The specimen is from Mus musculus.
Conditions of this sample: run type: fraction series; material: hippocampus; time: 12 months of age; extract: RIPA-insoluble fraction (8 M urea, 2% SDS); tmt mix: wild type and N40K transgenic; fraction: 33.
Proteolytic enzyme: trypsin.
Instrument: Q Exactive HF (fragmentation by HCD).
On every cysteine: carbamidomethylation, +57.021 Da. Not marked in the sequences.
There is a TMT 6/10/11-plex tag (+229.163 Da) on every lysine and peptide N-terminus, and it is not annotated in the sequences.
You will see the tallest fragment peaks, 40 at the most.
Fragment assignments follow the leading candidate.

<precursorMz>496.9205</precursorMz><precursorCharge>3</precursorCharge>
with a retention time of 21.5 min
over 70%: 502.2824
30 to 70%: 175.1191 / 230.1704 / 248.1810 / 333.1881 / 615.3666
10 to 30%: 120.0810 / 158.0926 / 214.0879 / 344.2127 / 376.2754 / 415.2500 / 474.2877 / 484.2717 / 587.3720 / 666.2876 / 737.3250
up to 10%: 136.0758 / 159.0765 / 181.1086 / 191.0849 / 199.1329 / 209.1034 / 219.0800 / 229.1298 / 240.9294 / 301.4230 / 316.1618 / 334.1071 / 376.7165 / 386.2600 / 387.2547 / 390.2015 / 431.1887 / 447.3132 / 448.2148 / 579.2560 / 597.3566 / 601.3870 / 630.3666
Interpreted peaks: 175.1191 y1, 333.1881 y3, 448.2148 y4, 579.2560 y5, 666.2876 y6, 737.3250 y7, 344.2127 b1, 415.2500 b2, 502.2824 b3, 615.3666 b4, 376.7165 b5^2, 158.0926 y1-17, 229.1298 y2-17, 316.1618 y3-17, 431.1887 y4-17, 484.2717 b3-18, 597.3566 b4-18, 387.2547 a2, 474.2877 a3, 587.3720 a4, 159.0765 int AS, 181.1086 int HA-28, 191.0849 int SM-28, 209.1034 int HA, 219.0800 int SM, 334.1071 int SMD, 230.1704 cleaved tag
Peptide: NASIHASMDSAR
Estimated confidence: confident, 99%
Could also be: n/a
PTMs: only the fixed ones
Monoisotopic mass: 1487.7354 Da
Error: +2.9 ppm
Cleavages seen: 10 of 11
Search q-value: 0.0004
Protein's organism: Mus musculus
Measured neutral mass: 1487.740 Da
Residues whose order the peaks leave open: S10-A11